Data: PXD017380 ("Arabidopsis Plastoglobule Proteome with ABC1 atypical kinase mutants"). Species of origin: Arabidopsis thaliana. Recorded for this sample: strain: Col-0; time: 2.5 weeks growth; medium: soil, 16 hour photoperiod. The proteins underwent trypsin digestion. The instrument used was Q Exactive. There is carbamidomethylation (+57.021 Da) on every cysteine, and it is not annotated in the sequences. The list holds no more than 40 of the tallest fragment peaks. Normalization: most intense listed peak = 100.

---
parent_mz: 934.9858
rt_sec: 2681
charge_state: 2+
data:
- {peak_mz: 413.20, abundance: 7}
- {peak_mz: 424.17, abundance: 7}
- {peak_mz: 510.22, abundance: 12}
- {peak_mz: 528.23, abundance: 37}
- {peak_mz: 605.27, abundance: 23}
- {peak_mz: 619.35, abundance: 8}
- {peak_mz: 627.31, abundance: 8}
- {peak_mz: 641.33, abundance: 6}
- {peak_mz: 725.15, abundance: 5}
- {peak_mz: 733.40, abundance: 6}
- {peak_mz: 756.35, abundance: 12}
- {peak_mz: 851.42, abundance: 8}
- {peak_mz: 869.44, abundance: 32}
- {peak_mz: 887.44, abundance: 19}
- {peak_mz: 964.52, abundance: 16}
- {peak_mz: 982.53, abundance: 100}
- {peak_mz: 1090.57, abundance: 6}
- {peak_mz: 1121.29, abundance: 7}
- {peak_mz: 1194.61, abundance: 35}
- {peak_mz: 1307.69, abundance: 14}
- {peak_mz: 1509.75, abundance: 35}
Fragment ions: 887.44 (y8) | 619.35 (b5) | 869.44 (b7 +SY) | 982.53 (b8 +L) | 1194.61 (b10 +PD) | 1307.69 (b11 +L) | 1509.75 (b13 +SD) | 964.52 (b8-H2O) | 528.23 (PDLSD internal) | 627.31 (PDLSDV internal)
Potential peptides:
  KFETLSYLPDLSDVEL (confidence 0.90)
Mods: none | Chemical formula: C86H133N17O29 | Theoretical neutral mass: 1867.9455 Da | Mass error: +6.2 ppm | Matched intensity: 75% | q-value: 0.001 | Measured neutral mass: 1867.957 Da | Specificity: one end was not made by the enzyme